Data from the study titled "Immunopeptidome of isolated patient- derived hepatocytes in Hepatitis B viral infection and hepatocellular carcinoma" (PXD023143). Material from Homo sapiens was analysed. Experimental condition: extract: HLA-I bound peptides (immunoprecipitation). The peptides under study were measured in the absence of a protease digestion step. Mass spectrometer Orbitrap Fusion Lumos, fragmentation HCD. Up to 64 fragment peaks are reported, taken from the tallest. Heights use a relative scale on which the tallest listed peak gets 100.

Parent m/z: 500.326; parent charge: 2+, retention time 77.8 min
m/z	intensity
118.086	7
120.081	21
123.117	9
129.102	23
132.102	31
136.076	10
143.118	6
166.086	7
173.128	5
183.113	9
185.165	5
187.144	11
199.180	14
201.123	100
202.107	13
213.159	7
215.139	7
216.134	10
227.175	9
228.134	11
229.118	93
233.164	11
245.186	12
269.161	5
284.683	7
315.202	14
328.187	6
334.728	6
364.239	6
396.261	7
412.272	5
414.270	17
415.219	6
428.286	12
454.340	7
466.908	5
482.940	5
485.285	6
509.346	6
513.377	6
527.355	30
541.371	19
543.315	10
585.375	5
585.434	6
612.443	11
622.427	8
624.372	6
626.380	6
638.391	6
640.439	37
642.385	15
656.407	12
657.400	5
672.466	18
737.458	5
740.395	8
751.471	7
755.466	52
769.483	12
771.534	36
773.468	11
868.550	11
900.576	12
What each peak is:
* 132.102 = y1
* 185.165 = int. VL-CO
* 201.123 = a2
* 213.159 = int. VL
* 216.134 = int. SK
* 227.175 = y2-H2O
* 229.118 = b2
* 245.186 = y2
* 315.202 = int. VSK
* 328.187 = b3
* 414.270 = int. VSKV
* 415.219 = b4
* 428.286 = int. SKVL
* 454.340 = int. KVLI
* 543.315 = b5
* 585.434 = y5
* 624.372 = b6-H2O
* 642.385 = b6
* 672.466 = y6
* 737.458 = b7-H2O
* 755.466 = b7
* 771.534 = y7
* 868.550 = b8
* 900.576 = y8
First choice: VEVSKVLIL (prob. 99%)
Formula: C47H86N10O13 | Explained intensity: 55% | Cleavages seen: 8 of 8 | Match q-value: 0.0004 | Residues the ladder does not order: none